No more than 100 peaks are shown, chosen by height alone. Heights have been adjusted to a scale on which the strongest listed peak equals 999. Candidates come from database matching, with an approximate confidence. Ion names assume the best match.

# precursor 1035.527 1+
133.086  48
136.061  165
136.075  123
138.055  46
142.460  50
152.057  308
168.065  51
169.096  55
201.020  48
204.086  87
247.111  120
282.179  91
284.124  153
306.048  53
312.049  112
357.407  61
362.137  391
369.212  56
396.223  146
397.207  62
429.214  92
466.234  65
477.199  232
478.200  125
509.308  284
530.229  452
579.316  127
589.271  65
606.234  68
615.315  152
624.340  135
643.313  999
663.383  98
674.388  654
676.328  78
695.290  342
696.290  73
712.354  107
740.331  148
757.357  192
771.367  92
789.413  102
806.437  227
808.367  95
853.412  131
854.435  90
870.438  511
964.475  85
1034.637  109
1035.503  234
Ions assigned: 674.388 = y6, 789.413 = y7, 247.111 = b2, 362.137 = b3, 530.229 = b5, 643.313 = b6, 757.357 = b7, 870.438 = b8, 466.234 = b5-CH4SO, 579.316 = b6-CH4SO, 740.331 = b7-NH3, 806.437 = b8-CH4SO, 853.412 = b8-NH3, 615.315 = a6, 169.096 = internal PA, 282.179 = internal PAI, 284.124 = internal DPA, 396.223 = internal PAIN, 397.207 = internal DPAI, 509.308 = internal PAINL
What it could be:
1. M[+15.9949]VDPAINLF	0.99
Mods: oxidation on M1
Calculated mass: 1034.5107 Da
Intensity explained: 60%
Cleavages seen: 6 of 8
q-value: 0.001
Taxon: Homo sapiens
Observed mass: 1034.520 Da
Residues the ladder does not order: M1-V2, P4-A5

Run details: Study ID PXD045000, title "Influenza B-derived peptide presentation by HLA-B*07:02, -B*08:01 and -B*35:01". Organism(s): Homo sapiens. Recorded for this sample: strain: C1R.B*35:01; material: B-lymphoblastoid cells; genotype: transfected with HLA-B*35:01; treatment: uninfected; extract: HLA class I peptides immunopurified with W6/32 antibody; fraction: pool 6. The peptides were analyzed without enzymatic digestion. Acquisition instrument: Q Exactive.